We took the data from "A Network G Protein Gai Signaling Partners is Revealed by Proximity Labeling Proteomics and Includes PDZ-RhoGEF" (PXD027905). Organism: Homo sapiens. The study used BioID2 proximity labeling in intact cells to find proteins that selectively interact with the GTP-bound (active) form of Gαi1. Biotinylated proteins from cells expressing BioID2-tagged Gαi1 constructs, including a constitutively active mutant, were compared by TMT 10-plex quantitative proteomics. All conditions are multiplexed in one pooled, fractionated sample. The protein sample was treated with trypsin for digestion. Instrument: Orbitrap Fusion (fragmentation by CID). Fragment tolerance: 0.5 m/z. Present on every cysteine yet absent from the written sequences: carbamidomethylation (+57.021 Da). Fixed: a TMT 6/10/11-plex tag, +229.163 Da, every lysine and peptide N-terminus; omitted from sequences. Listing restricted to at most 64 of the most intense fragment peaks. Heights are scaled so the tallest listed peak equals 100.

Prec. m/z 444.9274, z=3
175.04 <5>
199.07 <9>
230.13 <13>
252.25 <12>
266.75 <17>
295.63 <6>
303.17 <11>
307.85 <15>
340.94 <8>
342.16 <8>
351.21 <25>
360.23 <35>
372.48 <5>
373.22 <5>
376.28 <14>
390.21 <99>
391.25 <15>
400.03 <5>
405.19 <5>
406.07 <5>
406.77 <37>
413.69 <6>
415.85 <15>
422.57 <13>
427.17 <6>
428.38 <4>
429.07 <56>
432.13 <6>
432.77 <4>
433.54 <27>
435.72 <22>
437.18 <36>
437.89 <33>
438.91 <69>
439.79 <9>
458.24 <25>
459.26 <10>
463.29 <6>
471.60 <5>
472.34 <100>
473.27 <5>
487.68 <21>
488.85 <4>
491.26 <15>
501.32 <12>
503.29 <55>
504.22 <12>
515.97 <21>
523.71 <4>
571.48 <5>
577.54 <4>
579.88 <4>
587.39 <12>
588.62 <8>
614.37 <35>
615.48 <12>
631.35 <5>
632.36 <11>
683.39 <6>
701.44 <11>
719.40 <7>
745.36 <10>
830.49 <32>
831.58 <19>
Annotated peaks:
- b7²⁺, 472.34
- y3, 390.21
- prec-H2O³⁺, 438.91
- y4, 503.29
- b6-H2O²⁺, 406.77
- b4, 614.37
- y6²⁺, 360.23
- b6, 830.49
- b5²⁺ or y6-H2O²⁺, 351.21
- b8²⁺, 515.97
- b6 13C, 831.58
- b6²⁺, 415.85
- y5-H2O²⁺ or b4²⁺, 307.85
- y3 13C, 391.25
- y4 13C, 504.22
- b4 13C, 615.48
- y4²⁺, 252.25
- b3, 501.32
- b5, 701.44
- y2, 303.17
- y5, 632.36
- y6, 719.40
- b7-H2O²⁺, 463.29
- b5-H2O, 683.39
- y3-NH3, 373.22
- y1, 175.04
- b9²⁺, 579.88
Top candidate: LTGLSEISQR
Estimated confidence: confident, 99%
Monoisotopic mass: 1331.7612 Da
Precursor mass error: -0.6 ppm
Protein: Dedicator of cytokinesis protein 10 (DOCK10, Q96BY6)
Organism: Homo sapiens
Observed mass: 1331.760 Da